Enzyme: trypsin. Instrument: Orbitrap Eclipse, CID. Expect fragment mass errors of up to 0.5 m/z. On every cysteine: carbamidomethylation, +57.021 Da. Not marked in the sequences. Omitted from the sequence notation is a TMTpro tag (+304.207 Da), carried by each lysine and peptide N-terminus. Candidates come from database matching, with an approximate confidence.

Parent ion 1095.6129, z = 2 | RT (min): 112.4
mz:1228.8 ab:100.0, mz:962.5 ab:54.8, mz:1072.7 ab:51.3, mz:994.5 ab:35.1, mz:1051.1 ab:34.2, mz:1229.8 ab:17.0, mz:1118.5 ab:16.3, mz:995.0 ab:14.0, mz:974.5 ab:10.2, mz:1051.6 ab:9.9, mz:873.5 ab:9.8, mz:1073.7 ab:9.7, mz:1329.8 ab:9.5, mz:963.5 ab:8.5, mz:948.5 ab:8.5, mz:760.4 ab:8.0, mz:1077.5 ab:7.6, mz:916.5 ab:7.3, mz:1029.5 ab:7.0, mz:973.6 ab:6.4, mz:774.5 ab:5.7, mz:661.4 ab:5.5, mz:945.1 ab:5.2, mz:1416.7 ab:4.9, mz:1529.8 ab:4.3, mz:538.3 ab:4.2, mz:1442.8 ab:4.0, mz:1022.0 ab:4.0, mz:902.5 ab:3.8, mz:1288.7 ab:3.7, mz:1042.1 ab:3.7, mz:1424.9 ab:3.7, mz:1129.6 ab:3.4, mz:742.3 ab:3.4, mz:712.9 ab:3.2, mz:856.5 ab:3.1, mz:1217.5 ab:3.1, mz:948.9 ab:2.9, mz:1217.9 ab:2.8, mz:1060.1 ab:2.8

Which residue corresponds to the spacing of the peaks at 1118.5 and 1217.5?
The difference is 99.0, which corresponds to valine (V), residue mass 99.1.

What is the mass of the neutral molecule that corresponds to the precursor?
Taking the proton mass 1.00728 off the m/z and then multiplying by 2 gives 2189.211 Da.

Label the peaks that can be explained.
b10 = 1228.8, y9 = 962.5, b8 = 1072.7, b10 iso1 = 1229.8, y11 = 1118.5, b8 iso1 = 1073.7, b11 = 1329.8, y9 iso1 = 963.5, b7 = 973.6, b5 = 774.5, b4 = 661.4, y14 = 1416.7, y15 = 1529.8, b12 = 1442.8, b6 = 902.5, y13 = 1288.7, b12-H2O = 1424.9, b9 = 1129.6, y12 = 1217.5

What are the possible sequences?
VASVIQAVGVTLDSEDVLA
Probability correct: 0.99

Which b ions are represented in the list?
b4, b5, b6, b7, b8, b9, b10, b11 and b12.

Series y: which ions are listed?
y9, y11, y12, y13, y14 and y15.

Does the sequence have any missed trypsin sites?
Missed cleavages: none.

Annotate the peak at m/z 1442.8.
m/z 1442.8: b12, the first 12 residues (VASVIQAVGVTL), charge 1+.